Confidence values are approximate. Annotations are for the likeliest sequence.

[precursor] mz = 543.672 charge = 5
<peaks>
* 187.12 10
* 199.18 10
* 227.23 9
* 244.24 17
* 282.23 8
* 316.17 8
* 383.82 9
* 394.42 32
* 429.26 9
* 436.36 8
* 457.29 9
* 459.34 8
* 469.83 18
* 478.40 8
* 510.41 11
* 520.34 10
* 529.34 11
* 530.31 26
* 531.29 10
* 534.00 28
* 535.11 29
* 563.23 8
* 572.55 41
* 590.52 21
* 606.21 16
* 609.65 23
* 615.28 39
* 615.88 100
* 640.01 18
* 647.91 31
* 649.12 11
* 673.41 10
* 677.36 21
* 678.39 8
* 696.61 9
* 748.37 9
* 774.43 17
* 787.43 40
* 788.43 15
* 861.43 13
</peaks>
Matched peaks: 227.23: y(2)-NH3 | 244.24: y(2) | 383.82: b(7)++ | 429.26: y(4) | 457.29: b(4) | 469.83: b(9)++ | 510.41: b(14)+++ | 530.31: y(5) | 531.29: y(5) isotope | 534.00: b(10)++ | 572.55: b(16)+++ | 590.52: b(11)++ | 615.28: b(17)+++ | 640.01: b(12)++ | 647.91: b(18)+++ | 677.36: y(6) | 678.39: y(6) isotope | 696.61: b(13)++ | 748.37: b(7)-H2O | 774.43: y(7)
Best candidate: RNSVHGDGDQLVIHGEEPPFTNAPK
Conf.: firm, 99%
Alternative assignments: none found
PTMs: none | Elemental formula: C117H180N36O39 | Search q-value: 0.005 | Species: Mus musculus | Residues whose order the peaks leave open: R1-V4, H5-D7, G8-D9, G15-E16, N22-A23, P24-K25

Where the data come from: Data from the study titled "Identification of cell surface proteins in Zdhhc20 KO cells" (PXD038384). Source species: Mus musculus. Recorded for this sample: material: pancreatic cancer cells; genotype: wild type (parental); extract: cell surface biotinylation enrichment. The digestion used trypsin. Fragmentation was carried out by HCD, with Orbitrap Fusion Lumos as the instrument. Fragment tolerance: 0.5 m/z.